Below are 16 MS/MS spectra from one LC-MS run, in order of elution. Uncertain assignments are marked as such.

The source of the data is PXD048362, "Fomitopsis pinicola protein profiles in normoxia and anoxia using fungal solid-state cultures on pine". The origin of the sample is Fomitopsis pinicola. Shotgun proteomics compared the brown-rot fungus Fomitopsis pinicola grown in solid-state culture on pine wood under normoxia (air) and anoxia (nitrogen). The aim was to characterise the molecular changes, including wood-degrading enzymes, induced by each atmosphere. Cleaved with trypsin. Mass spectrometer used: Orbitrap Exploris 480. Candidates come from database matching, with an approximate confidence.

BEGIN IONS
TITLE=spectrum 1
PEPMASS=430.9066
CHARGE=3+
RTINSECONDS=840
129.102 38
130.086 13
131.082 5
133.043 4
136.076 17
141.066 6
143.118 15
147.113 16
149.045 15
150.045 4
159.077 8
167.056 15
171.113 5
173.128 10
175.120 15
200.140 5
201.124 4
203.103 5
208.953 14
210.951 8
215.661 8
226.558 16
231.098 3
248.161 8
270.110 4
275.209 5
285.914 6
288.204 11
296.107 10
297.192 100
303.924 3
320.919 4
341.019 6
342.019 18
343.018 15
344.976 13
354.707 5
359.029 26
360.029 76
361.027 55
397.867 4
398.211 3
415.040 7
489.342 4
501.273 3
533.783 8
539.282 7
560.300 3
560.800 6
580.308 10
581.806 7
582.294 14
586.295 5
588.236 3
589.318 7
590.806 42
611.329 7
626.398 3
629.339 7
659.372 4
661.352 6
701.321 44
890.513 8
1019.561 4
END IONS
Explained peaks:
y1 +K	147.113
y2 +K	275.209
y4 +TL	489.342
y5 +H	626.398
y7 +TY	890.513
y8 +E	1019.561
y9++ +T	560.800
y10++ +G	589.318
b2 +LG	171.113
y1-H2O	129.102
y1-NH3	130.086
y8-H2O++	501.273
y10-H2O++	580.308
a2	143.118
immonium Y	136.076
Possible identities: {"LGTETYHTLKK": 0.45, "IGTETYHTLKK": 0.45}
Precursor neutral mass: 1289.698 Da

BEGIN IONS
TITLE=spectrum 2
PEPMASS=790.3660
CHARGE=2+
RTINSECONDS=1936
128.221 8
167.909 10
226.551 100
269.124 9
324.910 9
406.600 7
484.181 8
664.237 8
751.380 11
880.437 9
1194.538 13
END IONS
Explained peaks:
y10	1194.538
b4-H2O	269.124
Possible identities: {"AGGTVDQAEWTTSEK": 0.60}
Precursor neutral mass: 1578.717 Da

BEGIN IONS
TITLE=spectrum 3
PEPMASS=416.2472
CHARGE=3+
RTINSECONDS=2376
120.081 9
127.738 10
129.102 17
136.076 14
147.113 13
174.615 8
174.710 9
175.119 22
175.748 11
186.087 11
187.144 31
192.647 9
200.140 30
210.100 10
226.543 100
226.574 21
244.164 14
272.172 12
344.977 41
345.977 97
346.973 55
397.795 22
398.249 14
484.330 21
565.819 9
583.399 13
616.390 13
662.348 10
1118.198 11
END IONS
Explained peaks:
y1 +R	175.119
y2 +P	272.172
y4 +VI	484.330
y5 +V	583.399
y10-NH3++	565.819
Possible identities: {"VNAIEHVVIPR": 0.85}
Explained intensity: 12%; Bond coverage: 4 of 10; Precursor neutral mass: 1245.720 Da

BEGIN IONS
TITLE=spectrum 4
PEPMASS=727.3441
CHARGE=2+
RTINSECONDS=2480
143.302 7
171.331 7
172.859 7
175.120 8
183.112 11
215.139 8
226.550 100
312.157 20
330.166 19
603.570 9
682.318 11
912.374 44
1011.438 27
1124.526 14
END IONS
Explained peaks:
y1 +R	175.120
y5	682.318
y7 +DD	912.374
y8 +V	1011.438
y9 +L	1124.526
b3 +ISE	330.166
b2-H2O	183.112
b3-H2O	312.157
Possible identities: {"ISELVDDNTYER": 0.90}
Explained intensity: 53%; Bond coverage: 5 of 11; Precursor neutral mass: 1452.674 Da

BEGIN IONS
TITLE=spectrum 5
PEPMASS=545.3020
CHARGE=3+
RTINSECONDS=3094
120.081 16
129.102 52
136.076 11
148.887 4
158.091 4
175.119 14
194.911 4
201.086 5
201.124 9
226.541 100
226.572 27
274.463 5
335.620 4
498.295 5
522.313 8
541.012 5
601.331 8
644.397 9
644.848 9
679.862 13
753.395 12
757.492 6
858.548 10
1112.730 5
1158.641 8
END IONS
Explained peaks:
y1 +R	175.119
y5	644.397
y6 +L	757.492
y7 +T	858.548
y9++ +GQ	522.313
y10 +D	1158.641
y12++ +AE	679.862
y13++ +F	753.395
y1-NH3	158.091
y4-H2O	498.295
immonium F	120.081
Possible identities: {"KFAEDGQTLKDLLR": 0.99}
Explained intensity: 30%; Bond coverage: 8 of 13; Precursor neutral mass: 1632.884 Da

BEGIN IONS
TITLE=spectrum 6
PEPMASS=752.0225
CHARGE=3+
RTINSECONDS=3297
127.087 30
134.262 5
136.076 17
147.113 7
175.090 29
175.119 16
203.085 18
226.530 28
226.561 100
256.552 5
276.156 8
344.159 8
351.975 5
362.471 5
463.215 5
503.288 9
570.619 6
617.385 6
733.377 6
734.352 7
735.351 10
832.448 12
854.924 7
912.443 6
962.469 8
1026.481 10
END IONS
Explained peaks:
y1 +K	147.113
y2 +E	276.156
y5 +GGL	503.288
y8 +TDI	832.448
y15++	854.924
y16++ +D	912.443
y18++ +EV	1026.481
b2 +AM	203.085
a2	175.090
immonium Y	136.076
Possible identities: {"AMEVDERPTETYTDIGGLEK": 0.90}
Explained intensity: 33%; Bond coverage: 7 of 19; Precursor neutral mass: 2253.046 Da

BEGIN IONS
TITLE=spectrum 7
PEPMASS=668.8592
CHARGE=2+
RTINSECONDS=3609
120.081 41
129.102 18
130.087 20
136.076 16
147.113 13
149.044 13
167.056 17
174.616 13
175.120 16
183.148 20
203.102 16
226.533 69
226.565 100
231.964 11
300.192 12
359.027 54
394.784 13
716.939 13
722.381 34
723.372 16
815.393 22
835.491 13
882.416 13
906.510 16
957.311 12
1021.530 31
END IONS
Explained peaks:
y1 +K	147.113
y6	722.381
y8 +AL	906.510
y9 +D	1021.530
b2 +TT	203.102
y1-H2O	129.102
y1-NH3	130.087
immonium Y	136.076
Possible identities: {"TTLDALGYQLNK": 0.90}
Explained intensity: 26%; Bond coverage: 5 of 11; Precursor neutral mass: 1335.704 Da

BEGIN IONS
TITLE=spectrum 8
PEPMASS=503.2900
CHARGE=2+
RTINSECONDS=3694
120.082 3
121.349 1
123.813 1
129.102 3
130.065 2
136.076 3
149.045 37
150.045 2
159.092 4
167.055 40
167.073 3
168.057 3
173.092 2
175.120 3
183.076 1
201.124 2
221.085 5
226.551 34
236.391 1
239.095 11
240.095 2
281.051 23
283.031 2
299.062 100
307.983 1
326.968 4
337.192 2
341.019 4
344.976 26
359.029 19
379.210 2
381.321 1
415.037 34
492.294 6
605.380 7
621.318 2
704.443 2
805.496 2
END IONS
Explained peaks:
y1 +R	175.120
y3 +FG	379.210
y4 +L	492.294
y5 +I	605.380
y6 +V	704.443
y7 +T	805.496
b2-H2O	183.076
a2	173.092
immonium F	120.082
Possible identities: {"EATVILFGR": 0.90}
Explained intensity: 7%; Bond coverage: 6 of 8; Precursor neutral mass: 1004.565 Da

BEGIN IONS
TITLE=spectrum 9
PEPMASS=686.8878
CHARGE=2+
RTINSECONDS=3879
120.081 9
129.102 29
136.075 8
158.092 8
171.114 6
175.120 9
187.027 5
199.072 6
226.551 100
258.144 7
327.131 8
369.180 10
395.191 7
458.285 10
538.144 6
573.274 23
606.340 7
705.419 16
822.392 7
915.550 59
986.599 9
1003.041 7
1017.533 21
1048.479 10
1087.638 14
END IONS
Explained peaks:
y6	606.340
y7 +V	705.419
y9 +PI	915.550
y9++	458.285
y10 +A	986.599
y11 +T	1087.638
y1-H2O	129.102
b4-H2O	369.180
a3	258.144
Possible identities: {"DGITAPIVGTTSLK": 0.90}
Explained intensity: 40%; Bond coverage: 5 of 13; Precursor neutral mass: 1371.761 Da

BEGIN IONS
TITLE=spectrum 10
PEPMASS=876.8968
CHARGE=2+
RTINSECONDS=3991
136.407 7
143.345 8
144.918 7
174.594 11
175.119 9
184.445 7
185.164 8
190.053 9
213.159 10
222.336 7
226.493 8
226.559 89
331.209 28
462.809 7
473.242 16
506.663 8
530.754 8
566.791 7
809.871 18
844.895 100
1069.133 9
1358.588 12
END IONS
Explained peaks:
y1 +R	175.119
y3 +GV	331.209
y8++	473.242
y9++ +D	530.754
b1 +(ac)-M(ox)	190.053
b11-CH4SO	1358.588
parent-CH4SO++	844.895
Possible identities: {"(ac)-M(ox)LNFEDVEDRDGVR": 0.90}
Explained intensity: 46%; Bond coverage: 5 of 13; Precursor neutral mass: 1751.779 Da

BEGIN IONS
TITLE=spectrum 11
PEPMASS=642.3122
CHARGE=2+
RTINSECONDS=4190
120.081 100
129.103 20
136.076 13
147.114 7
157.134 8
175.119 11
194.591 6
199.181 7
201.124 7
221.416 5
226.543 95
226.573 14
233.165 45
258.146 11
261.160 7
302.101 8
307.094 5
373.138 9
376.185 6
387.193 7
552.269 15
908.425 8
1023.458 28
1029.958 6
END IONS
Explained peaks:
y1 +K	147.114
y4 +FEE	552.269
y8	908.425
y9 +D	1023.458
b2 +FL	261.160
b3 +D	376.185
y1-H2O	129.103
y2-H2O	258.146
y3-H2O	387.193
a2	233.165
internal DADA	373.138
immonium F	120.081
Possible identities: {"FLDADAVFEEK": 0.90}
Explained intensity: 58%; Bond coverage: 4 of 10; Precursor neutral mass: 1282.610 Da

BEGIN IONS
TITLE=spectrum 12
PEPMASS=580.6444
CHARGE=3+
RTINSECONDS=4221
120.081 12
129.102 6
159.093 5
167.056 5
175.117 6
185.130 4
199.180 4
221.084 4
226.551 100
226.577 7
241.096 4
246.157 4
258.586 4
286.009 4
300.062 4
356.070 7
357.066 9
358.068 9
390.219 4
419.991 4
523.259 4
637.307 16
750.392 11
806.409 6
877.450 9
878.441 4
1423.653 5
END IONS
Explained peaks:
y1 +R	175.117
y4 +SFN	523.259
y5 +N	637.307
y6 +L	750.392
b8	806.409
b9 +A	877.450
immonium F	120.081
Possible identities: {"AHEIQGGLALLNSFNR": 0.90}
Explained intensity: 25%; Bond coverage: 6 of 15; Precursor neutral mass: 1738.911 Da

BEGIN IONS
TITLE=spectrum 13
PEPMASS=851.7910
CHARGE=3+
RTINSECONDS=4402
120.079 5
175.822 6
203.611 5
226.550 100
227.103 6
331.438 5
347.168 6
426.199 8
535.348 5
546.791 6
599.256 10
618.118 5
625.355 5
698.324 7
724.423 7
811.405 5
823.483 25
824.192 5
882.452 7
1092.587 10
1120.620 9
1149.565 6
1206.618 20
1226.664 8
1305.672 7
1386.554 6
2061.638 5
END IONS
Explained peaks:
y3 +GDR	347.168
y5 +HD	599.256
y6 +V	698.324
y7 +L	811.405
y8 +A	882.452
y10 +PI	1092.587
y10++	546.791
y12 +GG	1206.618
y13 +V	1305.672
b6	625.355
b7 +V	724.423
b8 +V	823.483
b11 +PEA	1120.620
internal PE	227.103
internal PEAQ	426.199
immonium F	120.079
Possible identities: {"GFIIGHVVPEAQVGGPIALVHDGDR": 0.99}
Explained intensity: 48%; Bond coverage: 12 of 24; Precursor neutral mass: 2552.351 Da

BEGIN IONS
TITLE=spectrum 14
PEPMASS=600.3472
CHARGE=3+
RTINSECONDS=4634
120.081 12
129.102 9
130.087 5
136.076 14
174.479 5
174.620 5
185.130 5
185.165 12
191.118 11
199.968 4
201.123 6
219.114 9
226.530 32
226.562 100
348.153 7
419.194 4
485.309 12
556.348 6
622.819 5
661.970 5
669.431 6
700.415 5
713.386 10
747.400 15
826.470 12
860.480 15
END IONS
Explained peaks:
y7	747.400
y8 +I	860.480
b6	713.386
b7 +I	826.470
y1-H2O	129.102
y1-NH3	130.087
a2	201.123
Possible identities: {"DLKIENILISQTGNIK": 0.90}
Explained intensity: 22%; Bond coverage: 4 of 15; Precursor neutral mass: 1798.020 Da

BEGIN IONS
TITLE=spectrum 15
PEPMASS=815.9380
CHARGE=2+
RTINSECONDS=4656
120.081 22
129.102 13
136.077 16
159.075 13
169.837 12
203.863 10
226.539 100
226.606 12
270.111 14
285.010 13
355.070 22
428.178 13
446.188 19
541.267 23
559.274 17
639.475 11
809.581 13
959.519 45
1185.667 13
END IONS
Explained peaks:
y9	959.519
y11 +LL	1185.667
b2 +SA	159.075
b5 +DTA	446.188
b6 +L	559.274
y1-H2O	129.102
b5-H2O	428.178
b6-H2O	541.267
immonium F	120.081
Possible identities: {"SADTALLPVATFEAPK": 0.90}
Explained intensity: 44%; Bond coverage: 4 of 15; Precursor neutral mass: 1629.861 Da

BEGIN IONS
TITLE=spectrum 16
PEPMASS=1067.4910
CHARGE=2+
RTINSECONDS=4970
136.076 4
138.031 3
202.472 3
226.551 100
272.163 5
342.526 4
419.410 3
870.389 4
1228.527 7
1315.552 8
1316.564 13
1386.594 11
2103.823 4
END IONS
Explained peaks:
y7	870.389
y11	1228.527
y12 +S	1315.552
y13 +A	1386.594
b3 +SAL	272.163
immonium Y	136.076
y12 M+1	1316.564
Possible identities: {"SALYAELASGAETGWDYSSR": 0.90}
Explained intensity: 30%; Bond coverage: 5 of 19; Precursor neutral mass: 2132.967 Da